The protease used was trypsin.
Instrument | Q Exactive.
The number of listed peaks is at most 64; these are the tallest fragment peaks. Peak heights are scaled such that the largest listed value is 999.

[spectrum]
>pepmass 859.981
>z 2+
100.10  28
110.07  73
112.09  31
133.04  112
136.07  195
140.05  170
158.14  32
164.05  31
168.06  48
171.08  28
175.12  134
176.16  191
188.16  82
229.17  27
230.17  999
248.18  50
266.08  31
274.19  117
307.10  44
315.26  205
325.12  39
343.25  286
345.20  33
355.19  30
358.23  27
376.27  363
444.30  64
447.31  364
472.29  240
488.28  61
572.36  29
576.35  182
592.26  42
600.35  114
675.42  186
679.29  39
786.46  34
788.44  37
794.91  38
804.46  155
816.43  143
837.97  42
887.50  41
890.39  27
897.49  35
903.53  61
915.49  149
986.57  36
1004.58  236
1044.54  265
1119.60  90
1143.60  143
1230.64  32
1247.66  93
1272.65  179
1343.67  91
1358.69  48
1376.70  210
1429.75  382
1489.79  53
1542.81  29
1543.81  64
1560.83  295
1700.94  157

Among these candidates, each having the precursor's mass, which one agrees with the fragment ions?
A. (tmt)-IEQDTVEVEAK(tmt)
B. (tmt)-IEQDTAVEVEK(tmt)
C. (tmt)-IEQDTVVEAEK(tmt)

A, peptide (tmt)-IEQDTVEVEAK(tmt). b and y ions with a match: 19 for A, 11 for B and 15 for C.

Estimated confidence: near certain
Peak annotations: 376.27 [y1 +K(tmt)]; 447.31 [y2 +A]; 576.35 [y3 +E]; 675.42 [y4 +V]; 804.46 [y5 +E]; 903.53 [y6 +V]; 1004.58 [y7 +T]; 1119.60 [y8 +D]; 1247.66 [y9 +Q]; 1376.70 [y10 +E]; 343.25 [b1 +(tmt)-I]; 472.29 [b2 +E]; 600.35 [b3 +Q]; 816.43 [b5 +DT]; 915.49 [b6 +V]; 1044.54 [b7 +E]; 1143.60 [b8 +V]; 1272.65 [b9 +E]; 1343.67 [b10 +A]; 786.46 [y5-H2O]; 986.57 [y7-H2O]; 1230.64 [y9-NH3]; 1358.69 [y10-H2O]; 897.49 [b6-H2O]; 315.26 [a1]; 444.30 [a2]; 572.36 [a3]; 788.44 [a5]; 887.50 [a6]; 230.17 [cleaved tag]